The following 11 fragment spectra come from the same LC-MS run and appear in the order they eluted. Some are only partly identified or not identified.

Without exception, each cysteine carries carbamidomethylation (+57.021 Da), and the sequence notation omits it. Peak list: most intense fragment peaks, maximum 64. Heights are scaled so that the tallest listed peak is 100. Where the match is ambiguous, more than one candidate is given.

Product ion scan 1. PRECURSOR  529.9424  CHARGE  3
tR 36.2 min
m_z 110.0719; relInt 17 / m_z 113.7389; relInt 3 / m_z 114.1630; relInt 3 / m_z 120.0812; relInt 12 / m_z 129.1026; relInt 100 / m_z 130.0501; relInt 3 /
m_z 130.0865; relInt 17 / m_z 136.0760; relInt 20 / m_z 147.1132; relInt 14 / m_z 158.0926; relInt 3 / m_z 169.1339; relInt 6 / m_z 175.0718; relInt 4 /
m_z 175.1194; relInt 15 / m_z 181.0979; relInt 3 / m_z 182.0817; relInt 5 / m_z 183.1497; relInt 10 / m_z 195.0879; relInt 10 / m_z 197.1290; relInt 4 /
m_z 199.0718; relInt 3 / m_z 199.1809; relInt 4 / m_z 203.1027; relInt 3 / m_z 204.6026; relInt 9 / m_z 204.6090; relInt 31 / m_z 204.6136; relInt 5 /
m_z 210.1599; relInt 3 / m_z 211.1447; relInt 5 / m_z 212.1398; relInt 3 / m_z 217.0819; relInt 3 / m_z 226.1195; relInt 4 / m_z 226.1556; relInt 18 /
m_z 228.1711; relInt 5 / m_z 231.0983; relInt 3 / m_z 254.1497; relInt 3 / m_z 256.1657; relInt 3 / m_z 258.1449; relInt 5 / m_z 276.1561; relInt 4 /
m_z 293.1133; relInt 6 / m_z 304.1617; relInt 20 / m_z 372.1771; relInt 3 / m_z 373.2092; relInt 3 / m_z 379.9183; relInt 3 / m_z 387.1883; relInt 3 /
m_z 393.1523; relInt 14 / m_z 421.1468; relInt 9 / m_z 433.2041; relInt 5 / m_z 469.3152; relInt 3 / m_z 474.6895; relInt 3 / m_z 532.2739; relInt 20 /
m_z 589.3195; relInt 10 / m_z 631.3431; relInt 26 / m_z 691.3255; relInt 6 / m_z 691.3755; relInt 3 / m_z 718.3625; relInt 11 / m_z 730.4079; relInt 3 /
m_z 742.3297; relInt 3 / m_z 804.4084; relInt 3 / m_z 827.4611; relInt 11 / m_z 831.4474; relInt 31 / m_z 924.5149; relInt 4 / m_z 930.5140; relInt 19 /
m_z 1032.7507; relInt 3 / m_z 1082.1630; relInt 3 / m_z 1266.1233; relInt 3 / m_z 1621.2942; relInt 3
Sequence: EDGHPKPPVVVEER (confidence 99%)
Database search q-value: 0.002
Neutral mass: 1586.805 Da
Marked peaks: 110.07: imm H | 158.09: y1-NH3 | 175.12: y1 | 217.08: a2 | 304.16: y2 | 372.18: b7-H2O++ | 421.15: b4-H2O | 433.20: y3 | 532.27: y4 | 631.34: y5 | 730.41: y6 | 827.46: y7 | 924.51: y8

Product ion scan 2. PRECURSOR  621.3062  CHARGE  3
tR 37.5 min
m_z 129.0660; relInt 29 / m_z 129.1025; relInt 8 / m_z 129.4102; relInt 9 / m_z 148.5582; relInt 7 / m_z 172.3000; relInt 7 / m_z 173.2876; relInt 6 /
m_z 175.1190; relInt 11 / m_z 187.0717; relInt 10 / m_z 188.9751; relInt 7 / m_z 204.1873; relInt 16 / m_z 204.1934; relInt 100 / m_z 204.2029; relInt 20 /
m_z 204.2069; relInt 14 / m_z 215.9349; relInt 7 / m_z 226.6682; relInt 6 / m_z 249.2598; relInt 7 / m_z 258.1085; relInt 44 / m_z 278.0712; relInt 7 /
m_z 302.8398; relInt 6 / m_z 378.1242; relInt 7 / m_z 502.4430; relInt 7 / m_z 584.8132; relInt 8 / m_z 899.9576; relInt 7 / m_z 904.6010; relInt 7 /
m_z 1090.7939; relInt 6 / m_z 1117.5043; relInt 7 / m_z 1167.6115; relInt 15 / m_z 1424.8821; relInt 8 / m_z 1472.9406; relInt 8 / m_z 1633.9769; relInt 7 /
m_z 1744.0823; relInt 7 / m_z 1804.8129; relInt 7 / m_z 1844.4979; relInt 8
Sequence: no reliable match
Neutral mass: 1860.897 Da

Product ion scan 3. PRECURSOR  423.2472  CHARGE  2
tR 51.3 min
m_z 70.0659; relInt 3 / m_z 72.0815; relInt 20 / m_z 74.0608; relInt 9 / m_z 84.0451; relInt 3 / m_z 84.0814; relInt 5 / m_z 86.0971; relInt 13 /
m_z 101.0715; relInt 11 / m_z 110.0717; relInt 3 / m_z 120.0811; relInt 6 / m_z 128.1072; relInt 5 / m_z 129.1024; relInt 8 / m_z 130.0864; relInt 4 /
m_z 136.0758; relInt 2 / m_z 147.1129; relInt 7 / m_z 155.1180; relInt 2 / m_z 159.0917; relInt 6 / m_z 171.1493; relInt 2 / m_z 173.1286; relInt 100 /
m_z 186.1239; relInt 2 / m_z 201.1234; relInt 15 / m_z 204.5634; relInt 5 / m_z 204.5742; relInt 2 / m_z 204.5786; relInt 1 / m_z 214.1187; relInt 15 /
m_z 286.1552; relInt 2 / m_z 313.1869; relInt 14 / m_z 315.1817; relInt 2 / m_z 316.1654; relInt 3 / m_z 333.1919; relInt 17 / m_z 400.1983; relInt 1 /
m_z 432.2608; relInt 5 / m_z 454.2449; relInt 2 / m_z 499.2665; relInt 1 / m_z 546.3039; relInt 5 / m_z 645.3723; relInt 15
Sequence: TVVNVWK (confidence 95%)
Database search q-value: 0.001
Neutral mass: 844.480 Da
Marked peaks: 72.08: imm V | 74.06: a1 | 84.08: imm K-NH3 | 129.10: y1-H2O | 130.09: y1-NH3 | 147.11: y1 | 159.09: imm W | 173.13: a2 | 186.12: internal-VN-CO | 201.12: b2 | 214.12: internal-VN | 286.16: internal-VW | 313.19: internal-VVN | 315.18: y2-H2O | 316.17: y2-NH3 | 333.19: y2 | 400.20: internal-NVW | 432.26: y3 | 499.27: internal-VNVW | 546.30: y4 | 645.37: y5

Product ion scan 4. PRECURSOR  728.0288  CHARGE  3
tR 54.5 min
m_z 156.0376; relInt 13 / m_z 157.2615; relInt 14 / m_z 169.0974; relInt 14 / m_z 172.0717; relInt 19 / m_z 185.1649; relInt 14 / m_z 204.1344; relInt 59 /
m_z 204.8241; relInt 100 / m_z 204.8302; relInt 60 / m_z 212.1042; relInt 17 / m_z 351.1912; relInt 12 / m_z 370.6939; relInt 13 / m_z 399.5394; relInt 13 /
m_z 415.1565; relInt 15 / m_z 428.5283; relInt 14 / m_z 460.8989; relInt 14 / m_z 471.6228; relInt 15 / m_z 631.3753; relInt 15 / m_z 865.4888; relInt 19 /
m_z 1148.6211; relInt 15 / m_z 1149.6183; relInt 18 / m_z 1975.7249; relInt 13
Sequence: [Acetyl]-SGNNFEQSKPWPHGTAVVGK (confidence 90%)
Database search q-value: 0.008
Neutral mass: 2181.065 Da
Marked peaks: 204.13: y2 | 415.16: b4 | 631.38: y7 | 865.49: y9 | 1148.62: y11 | 1149.62: y11 M+1

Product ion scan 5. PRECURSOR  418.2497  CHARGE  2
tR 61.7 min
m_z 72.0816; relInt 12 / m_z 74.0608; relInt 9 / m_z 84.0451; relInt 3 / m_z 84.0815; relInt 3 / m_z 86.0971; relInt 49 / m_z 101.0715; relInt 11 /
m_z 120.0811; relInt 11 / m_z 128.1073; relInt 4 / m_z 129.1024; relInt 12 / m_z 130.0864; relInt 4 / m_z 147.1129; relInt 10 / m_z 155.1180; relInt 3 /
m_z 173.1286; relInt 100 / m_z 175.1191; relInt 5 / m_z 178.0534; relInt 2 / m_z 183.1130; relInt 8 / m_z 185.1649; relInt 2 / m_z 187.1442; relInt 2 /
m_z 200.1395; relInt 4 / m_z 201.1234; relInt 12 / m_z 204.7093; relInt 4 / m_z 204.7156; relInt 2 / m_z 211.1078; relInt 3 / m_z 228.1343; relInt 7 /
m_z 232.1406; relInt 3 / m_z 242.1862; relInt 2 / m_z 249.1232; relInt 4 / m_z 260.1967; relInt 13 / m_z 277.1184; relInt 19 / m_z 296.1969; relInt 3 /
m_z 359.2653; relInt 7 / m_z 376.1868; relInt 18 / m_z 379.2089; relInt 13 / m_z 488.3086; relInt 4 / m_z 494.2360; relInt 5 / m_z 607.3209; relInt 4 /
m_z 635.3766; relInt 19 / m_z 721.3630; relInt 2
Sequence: TVFEVLK (confidence 90%)
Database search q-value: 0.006
Neutral mass: 834.485 Da
Marked peaks: 72.08: imm V | 74.06: a1 | 84.05: imm E-H2O | 84.08: imm K-NH3 | 86.10: imm L/I | 120.08: imm F | 129.10: y1-H2O | 130.09: y1-NH3 | 147.11: y1 | 173.13: a2 | 183.11: b2-H2O | 201.12: b2 | 242.19: y2-H2O | 249.12: internal-FE-CO | 260.20: y2 | 277.12: internal-FE | 359.27: y3 | 376.19: internal-VFE | 488.31: y4 | 635.38: y5

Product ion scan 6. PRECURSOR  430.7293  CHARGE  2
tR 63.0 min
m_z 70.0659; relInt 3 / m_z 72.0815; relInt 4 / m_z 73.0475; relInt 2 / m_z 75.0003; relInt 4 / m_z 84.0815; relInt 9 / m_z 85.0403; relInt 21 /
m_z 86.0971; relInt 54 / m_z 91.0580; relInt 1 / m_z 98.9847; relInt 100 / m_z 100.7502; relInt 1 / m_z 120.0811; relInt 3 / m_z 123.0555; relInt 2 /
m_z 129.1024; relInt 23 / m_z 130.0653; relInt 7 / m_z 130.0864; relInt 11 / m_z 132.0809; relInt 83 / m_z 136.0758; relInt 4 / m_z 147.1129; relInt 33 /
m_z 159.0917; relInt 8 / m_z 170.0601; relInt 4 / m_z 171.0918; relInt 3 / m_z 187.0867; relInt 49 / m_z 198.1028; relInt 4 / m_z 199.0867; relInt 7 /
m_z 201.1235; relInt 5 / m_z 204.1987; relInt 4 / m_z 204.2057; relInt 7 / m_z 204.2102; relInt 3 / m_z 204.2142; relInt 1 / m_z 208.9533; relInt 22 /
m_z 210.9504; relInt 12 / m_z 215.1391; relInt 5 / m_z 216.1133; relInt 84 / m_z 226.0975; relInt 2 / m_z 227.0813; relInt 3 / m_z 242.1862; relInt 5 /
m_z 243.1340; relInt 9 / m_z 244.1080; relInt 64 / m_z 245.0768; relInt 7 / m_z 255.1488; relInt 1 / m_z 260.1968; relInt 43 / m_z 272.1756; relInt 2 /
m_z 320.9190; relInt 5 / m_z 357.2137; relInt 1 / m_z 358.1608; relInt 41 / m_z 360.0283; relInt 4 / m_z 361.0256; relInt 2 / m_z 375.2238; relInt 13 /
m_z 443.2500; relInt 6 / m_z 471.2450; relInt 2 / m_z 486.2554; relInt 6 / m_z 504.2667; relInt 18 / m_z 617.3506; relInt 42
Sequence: GWIEDIK (confidence 90%)
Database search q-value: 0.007
Neutral mass: 859.444 Da
Marked peaks: 84.08: imm K-NH3 | 86.10: imm L/I | 129.10: y1-H2O | 130.09: y1-NH3 | 147.11: y1 | 159.09: imm W | 215.14: internal-IE-CO | 216.11: a2 | 226.10: b2-H2O | 242.19: y2-H2O | 243.13: internal-IE | 244.11: b2 | 245.08: internal-ED | 260.20: y2 | 357.21: y3-H2O | 358.16: internal-IED | 375.22: y3 | 471.25: internal-IEDI | 486.26: y4-H2O | 504.27: y4 | 617.35: y5

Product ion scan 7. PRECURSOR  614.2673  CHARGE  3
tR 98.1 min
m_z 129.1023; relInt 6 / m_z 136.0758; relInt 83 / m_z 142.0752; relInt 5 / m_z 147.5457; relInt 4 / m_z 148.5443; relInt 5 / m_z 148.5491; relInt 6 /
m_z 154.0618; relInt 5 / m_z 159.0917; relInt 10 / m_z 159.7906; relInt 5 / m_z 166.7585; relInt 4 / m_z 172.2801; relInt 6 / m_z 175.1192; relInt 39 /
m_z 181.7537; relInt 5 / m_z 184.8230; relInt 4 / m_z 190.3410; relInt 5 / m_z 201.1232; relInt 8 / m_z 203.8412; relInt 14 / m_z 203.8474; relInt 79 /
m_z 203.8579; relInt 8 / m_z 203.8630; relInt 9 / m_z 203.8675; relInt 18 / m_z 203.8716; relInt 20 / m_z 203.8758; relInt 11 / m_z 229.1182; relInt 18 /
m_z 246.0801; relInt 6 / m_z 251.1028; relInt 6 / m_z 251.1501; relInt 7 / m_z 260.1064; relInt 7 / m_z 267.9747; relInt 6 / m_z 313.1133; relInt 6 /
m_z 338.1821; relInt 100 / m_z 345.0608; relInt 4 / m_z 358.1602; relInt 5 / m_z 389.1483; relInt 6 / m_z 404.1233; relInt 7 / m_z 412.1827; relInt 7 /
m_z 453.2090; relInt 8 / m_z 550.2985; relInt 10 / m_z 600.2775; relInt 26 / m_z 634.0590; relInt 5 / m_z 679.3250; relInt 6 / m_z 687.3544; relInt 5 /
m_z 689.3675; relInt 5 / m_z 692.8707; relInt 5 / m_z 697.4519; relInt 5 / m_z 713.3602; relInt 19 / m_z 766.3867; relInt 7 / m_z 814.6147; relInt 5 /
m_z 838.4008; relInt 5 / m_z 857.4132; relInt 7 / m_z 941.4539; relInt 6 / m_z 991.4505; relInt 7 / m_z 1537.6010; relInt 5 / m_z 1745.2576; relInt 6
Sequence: unidentified
Neutral mass: 1839.780 Da

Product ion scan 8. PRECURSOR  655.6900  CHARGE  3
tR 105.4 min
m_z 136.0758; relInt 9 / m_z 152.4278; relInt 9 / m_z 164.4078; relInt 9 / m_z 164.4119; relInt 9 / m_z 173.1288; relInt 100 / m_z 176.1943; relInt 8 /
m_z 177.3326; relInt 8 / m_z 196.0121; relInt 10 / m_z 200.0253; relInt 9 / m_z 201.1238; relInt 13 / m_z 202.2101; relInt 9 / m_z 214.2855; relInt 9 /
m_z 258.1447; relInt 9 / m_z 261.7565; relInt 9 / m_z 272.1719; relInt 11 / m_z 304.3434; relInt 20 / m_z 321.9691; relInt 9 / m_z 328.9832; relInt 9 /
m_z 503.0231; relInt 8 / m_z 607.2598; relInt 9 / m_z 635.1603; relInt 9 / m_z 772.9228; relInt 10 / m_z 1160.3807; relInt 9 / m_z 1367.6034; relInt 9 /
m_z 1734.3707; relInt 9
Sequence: none found
Neutral mass: 1964.048 Da

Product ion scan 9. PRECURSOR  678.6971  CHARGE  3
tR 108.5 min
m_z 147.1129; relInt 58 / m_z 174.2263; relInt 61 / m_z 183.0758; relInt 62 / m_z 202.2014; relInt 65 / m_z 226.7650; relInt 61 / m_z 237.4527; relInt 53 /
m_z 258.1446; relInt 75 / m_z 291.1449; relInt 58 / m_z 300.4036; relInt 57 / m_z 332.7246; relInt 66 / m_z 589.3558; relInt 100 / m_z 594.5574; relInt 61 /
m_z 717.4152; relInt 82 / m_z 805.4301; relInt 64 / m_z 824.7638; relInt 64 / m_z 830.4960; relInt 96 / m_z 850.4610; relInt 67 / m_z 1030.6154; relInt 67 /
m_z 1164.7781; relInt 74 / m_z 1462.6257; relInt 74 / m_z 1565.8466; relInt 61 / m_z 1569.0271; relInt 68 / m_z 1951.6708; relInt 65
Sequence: EALDSAVGGGFSLIQTLVEK (confidence 90%)
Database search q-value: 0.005
Neutral mass: 2033.069 Da
Marked peaks: 147.11: y1 | 183.08: b2-H2O | 258.14: y2-H2O | 589.36: y5 | 717.42: y6 | 830.50: y7 | 1030.62: y9

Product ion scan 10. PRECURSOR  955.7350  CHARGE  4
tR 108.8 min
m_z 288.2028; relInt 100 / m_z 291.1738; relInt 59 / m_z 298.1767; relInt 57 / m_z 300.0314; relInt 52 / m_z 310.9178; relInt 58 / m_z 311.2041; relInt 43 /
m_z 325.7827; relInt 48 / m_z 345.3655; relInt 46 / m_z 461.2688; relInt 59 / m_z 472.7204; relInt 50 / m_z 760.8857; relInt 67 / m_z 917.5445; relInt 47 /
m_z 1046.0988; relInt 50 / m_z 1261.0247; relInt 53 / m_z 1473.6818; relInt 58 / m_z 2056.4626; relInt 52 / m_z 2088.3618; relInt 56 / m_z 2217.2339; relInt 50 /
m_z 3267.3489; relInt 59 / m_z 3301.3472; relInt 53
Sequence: no reliable match
Neutral mass: 3818.911 Da

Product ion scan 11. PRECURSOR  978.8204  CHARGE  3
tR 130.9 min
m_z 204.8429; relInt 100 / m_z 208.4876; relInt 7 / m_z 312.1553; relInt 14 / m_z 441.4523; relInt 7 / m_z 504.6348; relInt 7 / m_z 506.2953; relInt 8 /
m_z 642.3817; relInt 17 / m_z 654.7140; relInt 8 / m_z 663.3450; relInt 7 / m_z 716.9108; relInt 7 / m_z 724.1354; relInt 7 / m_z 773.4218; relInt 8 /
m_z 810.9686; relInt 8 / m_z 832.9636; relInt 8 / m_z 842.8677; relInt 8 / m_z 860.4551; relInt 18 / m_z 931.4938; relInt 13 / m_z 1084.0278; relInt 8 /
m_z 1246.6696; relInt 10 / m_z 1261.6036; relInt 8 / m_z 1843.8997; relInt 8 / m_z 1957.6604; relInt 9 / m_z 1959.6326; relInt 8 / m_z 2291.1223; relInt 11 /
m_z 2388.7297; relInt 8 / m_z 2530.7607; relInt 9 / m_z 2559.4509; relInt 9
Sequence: DDLLCHFGASMISGLATTLASMPVDIAK (confidence 60%) / something else (confidence 40%)
Neutral mass: 2933.439 Da
Marked peaks: 642.38: y6 | 773.42: y7 | 860.46: y8 | 931.49: y9 | 1246.67: y12

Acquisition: Peptides were generated by digestion with trypsin. The measurements were made on Q Exactive.